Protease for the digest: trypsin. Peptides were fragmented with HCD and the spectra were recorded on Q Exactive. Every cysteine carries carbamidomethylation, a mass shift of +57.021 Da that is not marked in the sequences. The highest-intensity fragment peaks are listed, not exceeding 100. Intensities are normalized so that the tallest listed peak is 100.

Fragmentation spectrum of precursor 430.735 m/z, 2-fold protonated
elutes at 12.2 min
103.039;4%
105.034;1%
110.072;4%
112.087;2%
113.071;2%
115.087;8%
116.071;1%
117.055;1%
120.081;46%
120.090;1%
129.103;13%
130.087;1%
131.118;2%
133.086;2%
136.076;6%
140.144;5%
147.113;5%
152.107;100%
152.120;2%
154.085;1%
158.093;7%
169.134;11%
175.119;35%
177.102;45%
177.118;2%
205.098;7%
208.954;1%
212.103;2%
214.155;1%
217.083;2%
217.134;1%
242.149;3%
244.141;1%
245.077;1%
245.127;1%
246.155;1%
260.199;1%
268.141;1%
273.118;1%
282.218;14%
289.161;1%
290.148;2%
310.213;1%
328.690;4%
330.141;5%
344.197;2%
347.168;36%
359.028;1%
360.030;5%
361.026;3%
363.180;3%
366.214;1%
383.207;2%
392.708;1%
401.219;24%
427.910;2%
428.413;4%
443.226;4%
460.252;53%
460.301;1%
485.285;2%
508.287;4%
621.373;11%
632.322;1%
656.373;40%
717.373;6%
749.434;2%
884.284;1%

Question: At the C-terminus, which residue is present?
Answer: Arginine [R].

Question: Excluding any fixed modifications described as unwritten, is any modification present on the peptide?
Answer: Yes. To be listed: crotonylation on K3.

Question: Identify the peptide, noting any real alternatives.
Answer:
1) GFK(cr)IGDR [near certain]

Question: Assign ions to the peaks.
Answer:
| m/z | ion |
|---|---|
| 112.087 | imm(R-17) |
| 120.081 | imm(F) |
| 158.093 | y1-17 |
| 175.119 | y1 |
| 177.102 | a2 |
| 205.098 | b2 |
| 273.118 | y2-17 |
| 282.218 | int K(cr)I-28 |
| 290.148 | y2 |
| 310.213 | int K(cr)I |
| 328.690 | y5(2+) |
| 330.141 | y3-17 |
| 344.197 | int FK(cr) |
| 347.168 | y3 |
| 383.207 | b3-18 |
| 401.219 | b3 |
| 443.226 | y4-17 |
| 460.252 | y4 |
| 656.373 | y5 |

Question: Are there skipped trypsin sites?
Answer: There are none.

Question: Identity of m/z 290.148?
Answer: The identity of the m/z 290.148 peak is y2: the last 2 residues (DR), charge 1+.

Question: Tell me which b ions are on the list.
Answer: b2 and b3.